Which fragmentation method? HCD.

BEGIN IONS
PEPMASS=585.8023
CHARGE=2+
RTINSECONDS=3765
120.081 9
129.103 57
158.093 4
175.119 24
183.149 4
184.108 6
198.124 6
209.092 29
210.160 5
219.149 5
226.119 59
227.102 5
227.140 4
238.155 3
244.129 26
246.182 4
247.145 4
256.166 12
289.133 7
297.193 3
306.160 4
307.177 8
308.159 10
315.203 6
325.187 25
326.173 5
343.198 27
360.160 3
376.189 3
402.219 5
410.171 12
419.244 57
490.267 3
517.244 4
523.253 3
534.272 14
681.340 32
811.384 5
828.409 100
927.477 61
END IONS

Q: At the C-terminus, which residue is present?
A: Arginine, R.

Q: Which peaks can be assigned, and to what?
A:
  120.081 immonium F
  158.093 y1-NH3
  175.119 y1
  219.149 internal-VF-CO
  226.119 b2-H2O
  227.102 b2-NH3
  244.129 b2
  247.145 internal-VF
  289.133 y2-NH3
  306.160 y2
  315.203 a3
  325.187 b3-H2O
  326.173 b3-NH3
  343.198 b3
  360.160 internal-DLM
  376.189 internal-FDL
  402.219 y3-NH3
  410.171 internal-FFD
  419.244 y3
  490.267 b4
  517.244 y4-NH3
  523.253 internal-FFDL
  534.272 y4
  681.340 y5
  811.384 y6-NH3
  828.409 y6
  927.477 y7

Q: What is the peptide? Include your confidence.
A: DKVFFDLMR (99%)